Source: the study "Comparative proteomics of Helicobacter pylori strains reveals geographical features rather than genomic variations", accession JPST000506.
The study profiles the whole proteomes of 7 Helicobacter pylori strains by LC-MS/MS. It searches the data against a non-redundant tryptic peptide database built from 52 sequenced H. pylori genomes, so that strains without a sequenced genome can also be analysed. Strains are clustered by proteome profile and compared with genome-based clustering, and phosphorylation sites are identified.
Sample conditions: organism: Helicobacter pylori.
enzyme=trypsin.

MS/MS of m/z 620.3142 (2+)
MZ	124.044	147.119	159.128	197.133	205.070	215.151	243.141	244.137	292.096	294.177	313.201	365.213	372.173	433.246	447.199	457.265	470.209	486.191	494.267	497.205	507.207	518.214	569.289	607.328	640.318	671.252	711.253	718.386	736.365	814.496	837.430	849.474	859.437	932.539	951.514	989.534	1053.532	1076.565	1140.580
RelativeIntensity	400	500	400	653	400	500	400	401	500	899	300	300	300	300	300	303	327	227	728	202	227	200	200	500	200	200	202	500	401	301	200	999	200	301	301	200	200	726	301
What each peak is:
294.18 y2
365.21 y3
494.27 y4
607.33 y5
736.37 y6
849.47 y7
1053.53 y9
1140.58 y10
244.14 b3
718.39 y6-18
989.53 y9-64
1076.57 y10-64
569.29 b6-64
292.10 internal-SGM(+15.99)
372.17 internal-EIE
447.20 internal-GM(+15.99)LE
Possible peptides:
1) VSGM(+15.99)LEIEAFK 0.99
Formula: C55H90N12O18S; Calculated mass: 1238.6217 Da; Precursor error: -6.3 ppm; Matched intensity: 51%; Cleavages seen: 9 of 10; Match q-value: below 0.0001; Neutral mass: 1238.614 Da; Residues whose order the peaks leave open: F10-K11